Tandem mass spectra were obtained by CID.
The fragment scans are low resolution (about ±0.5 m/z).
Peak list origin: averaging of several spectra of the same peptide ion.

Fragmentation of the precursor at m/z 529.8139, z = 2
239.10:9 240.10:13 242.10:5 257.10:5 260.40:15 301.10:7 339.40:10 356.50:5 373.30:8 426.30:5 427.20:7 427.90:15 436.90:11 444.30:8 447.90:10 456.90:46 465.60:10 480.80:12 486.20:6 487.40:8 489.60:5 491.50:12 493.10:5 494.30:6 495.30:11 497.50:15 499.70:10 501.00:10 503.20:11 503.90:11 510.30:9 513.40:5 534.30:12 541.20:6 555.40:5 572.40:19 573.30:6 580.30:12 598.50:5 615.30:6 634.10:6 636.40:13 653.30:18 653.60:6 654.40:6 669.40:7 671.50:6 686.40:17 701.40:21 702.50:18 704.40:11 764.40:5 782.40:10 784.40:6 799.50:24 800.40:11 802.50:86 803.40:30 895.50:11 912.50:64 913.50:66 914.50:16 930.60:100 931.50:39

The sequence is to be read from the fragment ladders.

Given a precursor m/z of 529.8139 and a charge of 2+, the neutral mass equals 1057.613 Da.

y ladder as read from the C-terminus, with water plus a proton (19.018) as the base:
y 373.30: +354.28 = an unread stretch
y 444.30: +71.00 = A
y 572.40: +128.10 = K/Q
y 701.40: +129.00 = E
y 802.50: +101.10 = T
y 930.60: +128.10 = K/Q
MH+ minus the last y ion: 128.02 = K/Q

The b-ion series, read from the N-terminus, with a start of 1.007 (one proton):
b2 257.10: +256.09 = perhaps K/Q + K/Q
b4 487.40: +230.30 = tentatively D + D, or E + T, or M + V, order unknown
b5 615.30: +127.90 = K/Q
b6 686.40: +71.10 = A
b7 799.50: +113.10 = L/I
b8 912.50: +113.00 = L/I
Last b ion to whole peptide (MH+, less water): 128.11 = K/Q

Sequence matched: KQTEQALLK (theoretical mass 1057.613 Da). These steps cannot tell L from I or K from Q.

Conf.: 0.99
Ions assigned:
mz,ion
239.10,b2-H2O
240.10,b2-NH3
257.10,b2
373.30,y3
426.30,y4-H2O
444.30,y4
456.90,b8++ or y8-H2O++
487.40,b4
555.40,y5-NH3
572.40,y5
573.30,y5 isotope
615.30,b5
669.40,b6-NH3
686.40,b6
701.40,y6
782.40,b7-NH3
784.40,y7-H2O
799.50,b7
800.40,b7 isotope
802.50,y7
803.40,y7 isotope
895.50,b8-NH3
912.50,b8
913.50,y8-NH3
914.50,y8-NH3 isotope
930.60,y8
931.50,y8 isotope